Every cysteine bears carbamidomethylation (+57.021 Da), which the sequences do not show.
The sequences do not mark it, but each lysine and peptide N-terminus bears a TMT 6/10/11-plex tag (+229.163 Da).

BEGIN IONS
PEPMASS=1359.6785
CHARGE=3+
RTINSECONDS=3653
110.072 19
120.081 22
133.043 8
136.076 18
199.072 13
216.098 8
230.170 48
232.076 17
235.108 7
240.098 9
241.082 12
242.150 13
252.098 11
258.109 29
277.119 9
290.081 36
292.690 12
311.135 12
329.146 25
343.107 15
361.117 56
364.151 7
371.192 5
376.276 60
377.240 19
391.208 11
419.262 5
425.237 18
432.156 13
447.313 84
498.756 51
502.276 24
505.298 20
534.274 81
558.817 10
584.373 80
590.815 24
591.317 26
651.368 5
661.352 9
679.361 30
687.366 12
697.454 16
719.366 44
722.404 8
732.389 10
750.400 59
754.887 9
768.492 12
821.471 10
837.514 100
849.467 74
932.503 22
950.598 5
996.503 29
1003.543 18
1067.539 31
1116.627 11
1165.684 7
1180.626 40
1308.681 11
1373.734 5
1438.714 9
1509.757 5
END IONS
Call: FQSSAVM(ox)ALQEACESYLVGLFEDTNLCAIHAK (fairly confident)
Modified residues: oxidation on M7
Mass error: +0.9 ppm
Intensity explained: 67%
Bonds covered: 14 of 31
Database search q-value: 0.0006
Protein: Histone H3 (H3f4, A0A8I4SYN6)
Position in protein: 85-116
Order not fixed by the main ion series: E11-C27
Fragment matches:
ion	m/z
y2	447.313
y3	584.373
b6	849.467
y1	376.276
b5	750.400
internal EAC	361.117
tag ion	230.170
b9	1180.626
internal CE	290.081
b8	1067.539
b4	679.361
b7	996.503
internal QE	258.109
internal QEA	329.146
b7-CH4SO	932.503
F immonium	120.081
b2	505.298
H immonium	110.072
b1	377.240
Y immonium	136.076
b8-CH4SO	1003.543
internal AC	232.076
y4	697.454
internal EAC-H2O	343.107
internal LQ	242.150
y3 2+	292.690
y5	768.492
internal QEA-H2O	311.135
b10	1308.681
b9-CH4SO	1116.627
b5-H2O	732.389
a6	821.471
b4-H2O	661.352
internal FE	277.119
internal QE-H2O	240.098
a5	722.404
internal QS	216.098
C(cam) immonium	133.043
internal LQE	371.192
a4	651.368
b11-CH4SO	1373.734

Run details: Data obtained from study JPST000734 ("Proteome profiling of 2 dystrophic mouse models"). The sample under study is from Mus musculus. Conditions of this sample: strain: C57BL/6 background; material: tibialis anterior muscle; health: mixed: healthy and Duchenne muscular dystrophy models; time: 16 weeks of age; multiplexed genotypes: wild type, mdx, mdx52 (3 mice each); fraction: IEF fraction 48. The protease used was trypsin. These are HCD spectra acquired on Q Exactive.